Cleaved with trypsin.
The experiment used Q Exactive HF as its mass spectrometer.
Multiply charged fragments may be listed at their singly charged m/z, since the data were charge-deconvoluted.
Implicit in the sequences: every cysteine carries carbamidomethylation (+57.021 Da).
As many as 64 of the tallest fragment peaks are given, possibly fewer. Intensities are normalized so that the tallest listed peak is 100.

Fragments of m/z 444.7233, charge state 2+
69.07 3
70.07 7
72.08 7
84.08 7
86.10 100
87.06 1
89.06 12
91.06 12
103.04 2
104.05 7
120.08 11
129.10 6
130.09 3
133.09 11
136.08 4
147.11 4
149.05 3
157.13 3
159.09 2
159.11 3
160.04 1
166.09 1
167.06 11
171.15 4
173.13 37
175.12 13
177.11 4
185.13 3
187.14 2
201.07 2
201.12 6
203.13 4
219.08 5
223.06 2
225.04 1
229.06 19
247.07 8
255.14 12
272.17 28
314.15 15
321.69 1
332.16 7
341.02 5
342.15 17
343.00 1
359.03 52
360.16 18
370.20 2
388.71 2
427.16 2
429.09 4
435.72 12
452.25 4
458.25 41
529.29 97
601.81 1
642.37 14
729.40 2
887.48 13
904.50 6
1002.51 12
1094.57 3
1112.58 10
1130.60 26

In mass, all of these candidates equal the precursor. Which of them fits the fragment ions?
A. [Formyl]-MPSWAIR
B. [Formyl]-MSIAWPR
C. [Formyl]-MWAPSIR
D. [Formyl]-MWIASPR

B. The number of matched b and y ions is 3 for A, 10 for B, 3 for C and 4 for D.

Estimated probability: 0.85
Annotated peaks: 70.07 imm. P; 86.10 imm. L/I; 104.05 imm. M; 157.13 internal IA-CO; 159.09 imm. W; 160.04 b1; 173.13 internal SI-CO; 175.12 y1; 185.13 internal IA; 201.12 internal SI; 219.08 a2; 229.06 b2-H2O; 247.07 b2; 255.14 y2-NH3; 272.17 y2; 321.69 y5 2+; 332.16 a3; 342.15 b3-H2O; 360.16 b3; 435.72 precursor-H2O 2+; 458.25 y3; 529.29 y4; 642.37 y5; 729.40 y6